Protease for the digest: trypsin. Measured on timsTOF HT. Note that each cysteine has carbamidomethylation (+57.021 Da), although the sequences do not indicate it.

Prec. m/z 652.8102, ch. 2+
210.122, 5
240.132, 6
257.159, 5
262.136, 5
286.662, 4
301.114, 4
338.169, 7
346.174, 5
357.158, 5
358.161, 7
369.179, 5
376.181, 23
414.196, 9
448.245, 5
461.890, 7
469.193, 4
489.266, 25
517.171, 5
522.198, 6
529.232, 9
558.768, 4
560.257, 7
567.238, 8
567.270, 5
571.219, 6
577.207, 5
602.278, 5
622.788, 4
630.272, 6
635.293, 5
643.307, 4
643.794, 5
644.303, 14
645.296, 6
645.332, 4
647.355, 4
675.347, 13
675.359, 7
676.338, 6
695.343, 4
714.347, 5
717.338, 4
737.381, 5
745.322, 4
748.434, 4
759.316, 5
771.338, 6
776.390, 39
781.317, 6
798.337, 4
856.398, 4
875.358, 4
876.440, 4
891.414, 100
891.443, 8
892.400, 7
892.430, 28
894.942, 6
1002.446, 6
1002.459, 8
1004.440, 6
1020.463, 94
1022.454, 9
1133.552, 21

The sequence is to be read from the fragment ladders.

The precursor at m/z 652.8102, charge 2+, has a neutral mass of 1303.606 Da.

y ladder as read from the C-terminus, with water plus a proton (19.018) as the base:
y2 262.136: +243.118 = a gap that could be D + K, or G + W, or R + S
y3 376.181: +114.045 = N
y4 489.266: +113.085 = L/I
y5 675.347: +186.081 = W
y6 776.390: +101.043 = T
y7 891.414: +115.024 = D
y8 1020.463: +129.049 = E
y9 1133.552: +113.089 = L/I
Last y ion to MH+: 171.06 = a gap that could be G + N

Here is the b series, read from the N-terminus and starting from a proton (1.007):
b ion 414.196: +413.189 = a gap (residues unknown)
b ion 529.232: +115.036 = D
b ion 630.272: +101.040 = T

Sequence with mass gaps: {171.06}LEDTWLN{243.118}. L = Leu or Ile.

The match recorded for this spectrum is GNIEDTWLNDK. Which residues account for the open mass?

171.06 Da is GN, whose residues add up to 171.064.
243.118 Da is DK, whose residues add up to 243.122.
Total: 1303.604 Da calculated, 1303.606 Da from the precursor.

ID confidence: secure
Peak labels: a(3) 257.159, y(2) 262.136, int(IED) 358.161, y(3) 376.181, b(4) 414.196, y(4) 489.266, b(5) 529.232, y(9)-NH3²⁺ 558.768, y(9)²⁺ 567.270, a(6) 602.278, b(6) 630.272, parent-H2O²⁺ 643.794, parent-NH3²⁺ 644.303, y(5) 675.347, y(6) 776.390, b(7)-H2O 798.337, y(7) 891.414, y(8)-H2O 1002.459, y(8) 1020.463, y(9) 1133.552